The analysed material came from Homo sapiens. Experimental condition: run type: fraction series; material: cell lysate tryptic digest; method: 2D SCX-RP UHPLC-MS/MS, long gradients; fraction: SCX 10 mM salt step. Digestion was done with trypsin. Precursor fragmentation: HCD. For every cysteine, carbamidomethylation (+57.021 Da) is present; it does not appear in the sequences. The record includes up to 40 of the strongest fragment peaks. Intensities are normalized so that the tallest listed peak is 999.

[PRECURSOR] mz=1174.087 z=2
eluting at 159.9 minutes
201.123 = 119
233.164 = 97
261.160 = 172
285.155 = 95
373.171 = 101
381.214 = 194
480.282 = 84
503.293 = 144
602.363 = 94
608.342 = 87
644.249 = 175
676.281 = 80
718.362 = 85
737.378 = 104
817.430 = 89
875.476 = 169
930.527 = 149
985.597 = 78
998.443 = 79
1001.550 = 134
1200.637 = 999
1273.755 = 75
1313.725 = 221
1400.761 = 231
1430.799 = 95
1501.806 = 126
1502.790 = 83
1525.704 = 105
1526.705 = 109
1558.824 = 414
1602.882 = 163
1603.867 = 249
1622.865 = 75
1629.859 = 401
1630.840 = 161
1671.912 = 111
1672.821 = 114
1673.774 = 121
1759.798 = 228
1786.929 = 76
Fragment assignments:
201.123: a2
373.171: b4
503.293: y4
602.363: y5
676.281: b7
875.476: y7
1200.637: y10
1313.725: y11
1400.761: y12
1501.806: y13
1558.824: y14
1671.912: y15
1786.929: y16
Likeliest peptide: DLGSSTDLGTSLPLDSWVNITR
Estimated confidence: confident, 99%
Modifications: none; Theoretical neutral mass: 2346.1703 Da; Explained intensity: 44%; Bond coverage: 11 of 21; From protein: Ubiquitin carboxyl-terminal hydrolase 54 (USP54, Q70EL1); Residues: 1247-1268